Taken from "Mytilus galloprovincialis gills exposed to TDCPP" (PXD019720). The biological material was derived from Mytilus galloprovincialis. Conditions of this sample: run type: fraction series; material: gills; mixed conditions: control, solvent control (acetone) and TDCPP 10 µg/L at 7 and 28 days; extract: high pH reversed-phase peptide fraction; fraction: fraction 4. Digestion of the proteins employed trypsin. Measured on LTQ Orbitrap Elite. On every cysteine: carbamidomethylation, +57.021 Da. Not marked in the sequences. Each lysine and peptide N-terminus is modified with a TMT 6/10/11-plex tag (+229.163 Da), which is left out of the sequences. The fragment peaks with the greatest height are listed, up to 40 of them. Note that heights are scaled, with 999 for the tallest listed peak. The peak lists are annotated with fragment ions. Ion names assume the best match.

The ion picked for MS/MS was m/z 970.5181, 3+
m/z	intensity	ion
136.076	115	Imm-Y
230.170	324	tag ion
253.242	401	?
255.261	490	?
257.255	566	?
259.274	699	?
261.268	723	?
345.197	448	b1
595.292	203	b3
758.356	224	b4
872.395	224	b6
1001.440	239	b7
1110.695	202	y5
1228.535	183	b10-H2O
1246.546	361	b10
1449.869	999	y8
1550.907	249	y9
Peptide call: N[+0.9840]SYYGGESASITPLEDVYKK
Confidence: good
Alternative assignments: -
Precursor error: +0.3 ppm
Backbone bonds with an ion: 9 of 19
From protein: Rab GDP dissociation inhibitor (MGAL_10B006587, A0A8B6BG90)
Residues: 36-55
Taxon: Mytilus galloprovincialis